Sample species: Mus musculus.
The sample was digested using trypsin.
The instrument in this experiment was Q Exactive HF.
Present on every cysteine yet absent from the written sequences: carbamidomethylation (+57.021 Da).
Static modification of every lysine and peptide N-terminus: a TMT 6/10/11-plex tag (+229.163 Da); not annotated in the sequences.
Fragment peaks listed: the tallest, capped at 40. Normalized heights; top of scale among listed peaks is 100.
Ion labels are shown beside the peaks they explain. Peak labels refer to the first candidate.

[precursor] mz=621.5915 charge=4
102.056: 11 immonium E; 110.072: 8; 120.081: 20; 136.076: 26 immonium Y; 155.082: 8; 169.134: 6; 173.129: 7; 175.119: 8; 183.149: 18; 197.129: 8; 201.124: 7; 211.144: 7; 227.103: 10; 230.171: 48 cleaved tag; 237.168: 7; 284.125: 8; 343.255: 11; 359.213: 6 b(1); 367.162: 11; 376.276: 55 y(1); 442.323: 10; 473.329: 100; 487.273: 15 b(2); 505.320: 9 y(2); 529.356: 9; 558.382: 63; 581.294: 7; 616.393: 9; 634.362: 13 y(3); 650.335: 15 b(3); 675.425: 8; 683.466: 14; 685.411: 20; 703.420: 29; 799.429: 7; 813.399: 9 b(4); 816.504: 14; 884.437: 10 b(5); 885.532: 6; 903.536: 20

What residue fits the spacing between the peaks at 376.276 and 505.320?
The spacing comes out at 129.044. That corresponds to glutamate (E), residue mass 129.043.

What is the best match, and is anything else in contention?
EQYYAIEVDPVLTVEEK, 0.99

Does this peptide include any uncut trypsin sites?
No, none.

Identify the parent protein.
Cytosolic 5'-nucleotidase 3A (Nt5c3a, Q9D020), residues 124 to 140 (shared; other genes: 1).

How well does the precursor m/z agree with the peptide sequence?
The theoretical value, m/z 621.5885, yields a relative error of +4.8 ppm.

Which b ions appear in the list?
b1, b2, b3, b4 and b5.